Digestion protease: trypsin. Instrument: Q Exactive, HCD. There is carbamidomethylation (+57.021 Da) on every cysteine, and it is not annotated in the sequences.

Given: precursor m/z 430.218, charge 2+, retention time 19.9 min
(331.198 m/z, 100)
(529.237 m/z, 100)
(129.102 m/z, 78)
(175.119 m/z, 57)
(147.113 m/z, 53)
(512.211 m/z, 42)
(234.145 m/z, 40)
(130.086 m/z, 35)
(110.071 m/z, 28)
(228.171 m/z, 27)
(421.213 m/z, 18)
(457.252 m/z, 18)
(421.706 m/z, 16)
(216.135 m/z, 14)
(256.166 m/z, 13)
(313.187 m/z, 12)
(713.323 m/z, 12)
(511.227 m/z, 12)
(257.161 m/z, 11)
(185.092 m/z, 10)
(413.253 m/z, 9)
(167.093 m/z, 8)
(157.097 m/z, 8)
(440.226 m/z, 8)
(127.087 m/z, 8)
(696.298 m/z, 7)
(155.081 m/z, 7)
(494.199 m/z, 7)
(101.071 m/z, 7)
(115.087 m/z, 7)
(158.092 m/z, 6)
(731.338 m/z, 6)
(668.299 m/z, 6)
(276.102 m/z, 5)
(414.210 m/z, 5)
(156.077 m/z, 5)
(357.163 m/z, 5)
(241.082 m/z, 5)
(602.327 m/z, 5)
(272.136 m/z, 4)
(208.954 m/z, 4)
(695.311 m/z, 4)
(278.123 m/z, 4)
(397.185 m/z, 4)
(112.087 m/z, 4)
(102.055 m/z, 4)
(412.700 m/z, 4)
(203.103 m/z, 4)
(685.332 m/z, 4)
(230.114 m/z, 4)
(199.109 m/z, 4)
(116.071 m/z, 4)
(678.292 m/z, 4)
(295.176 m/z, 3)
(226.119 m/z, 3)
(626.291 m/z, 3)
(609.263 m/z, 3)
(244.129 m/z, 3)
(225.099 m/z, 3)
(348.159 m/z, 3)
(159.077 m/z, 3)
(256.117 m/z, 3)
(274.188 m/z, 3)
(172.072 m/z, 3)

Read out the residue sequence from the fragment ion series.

The precursor is at m/z 430.218, its charge is 2+, and its neutral mass is 858.421 Da.

y series (read from the C-terminus; start 19.018, water plus a proton):
y1 147.113: +128.095 = K
y2 234.145: +87.032 = S
y3 331.198: +97.053 = P
y5 602.327: +271.129 = a gap, perhaps D + R
The last y ion falls 257.10 short of MH+, which corresponds to a gap, perhaps A + W, or C(+57.02) + P, or E + Q

From the N-terminus, the b series, with one proton (1.007) as its origin:
b? 414.210: +413.203 = a stretch that the mass alone does not identify
b? 529.237: +115.027 = D
b? 626.291: +97.054 = P
b? 713.323: +87.032 = S
MH+ less water exceeds the last b ion by 128.10, corresponding to K

The complement of y 602.327 lies 156.10 from b 414.210: R

What the steps support is <gap 257.10>RDPSK; they leave the rest open.

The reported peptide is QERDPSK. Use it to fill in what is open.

The gap of 257.10 is QE, calculated 257.101.
Its calculated mass is 858.420 Da, and the precursor gives 858.421.

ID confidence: high
Fragment ions:
147.113  y1
234.145  y2
331.198  y3
602.327  y5
414.210  b3
529.237  b4
626.291  b5
713.323  b6
357.163  b6^2
129.102  y1-18
130.086  y1-17
216.135  y2-18
313.187  y3-18
241.082  b2-17
397.185  b3-17
511.227  b4-18
512.211  b4-17
256.117  b4-18^2
609.263  b5-17
695.311  b6-18
696.298  b6-17
348.159  b6-18^2
101.071  a1
230.114  a2
685.332  a6
421.213  parent-18^2
421.706  parent-17^2
157.097  int(PS-28)
185.092  int(PS)
272.136  int(RD)
102.055  imm E
112.087  imm R-17